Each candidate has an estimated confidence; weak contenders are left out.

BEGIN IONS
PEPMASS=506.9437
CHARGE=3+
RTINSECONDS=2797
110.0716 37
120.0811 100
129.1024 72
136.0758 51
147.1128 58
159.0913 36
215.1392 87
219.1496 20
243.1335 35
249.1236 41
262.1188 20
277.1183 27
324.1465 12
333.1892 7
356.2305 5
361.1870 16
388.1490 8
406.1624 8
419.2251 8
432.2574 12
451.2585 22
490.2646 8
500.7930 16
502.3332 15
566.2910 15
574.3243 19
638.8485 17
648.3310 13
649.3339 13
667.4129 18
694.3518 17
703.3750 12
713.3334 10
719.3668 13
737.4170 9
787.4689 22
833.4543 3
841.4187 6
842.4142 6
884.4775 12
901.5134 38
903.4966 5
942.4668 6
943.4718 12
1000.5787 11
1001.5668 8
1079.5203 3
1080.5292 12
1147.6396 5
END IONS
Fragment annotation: 147.1128 = y1 +K; 502.3332 = y4 +KQV; 787.4689 = y7 +GLD; 901.5134 = y8 +N; 451.2585 = y8(2+); 1000.5787 = y9 +V; 500.7930 = y9(2+); 1147.6396 = y10 +F; 574.3243 = y10(2+); 638.8485 = y11(2+) +E; 703.3750 = y12(2+) +E; 243.1335 = b2 +LE; 129.1024 = y1-H2O; 356.2305 = y3-H2O; 884.4775 = y8-NH3; 215.1392 = a2; 249.1236 = internal EF-CO; 277.1183 = internal EF; 361.1870 = internal FVN; 388.1490 = internal EEF-H2O; 406.1624 = internal EEF; 120.0811 = immonium F
Ranking:
#1 LEEFVNGLDKQVK (prob. 99%)
Formula: C68H111N17O22
Precursor mass error: +0.2 ppm
Share of listed intensity explained: 63%
Cleavages seen: 8 of 12
Organism: Mus musculus
Neutral mass: 1517.809 Da

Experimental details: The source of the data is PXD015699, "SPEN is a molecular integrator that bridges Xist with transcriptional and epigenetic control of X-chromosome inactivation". Sample species: Mus musculus. Conditions of this sample: material: nuclear extract; extract: GFP-trap immunoprecipitate. Cleaved with trypsin. The peptide ions were fragmented by HCD; the mass spectrometer was Q Exactive HF-X.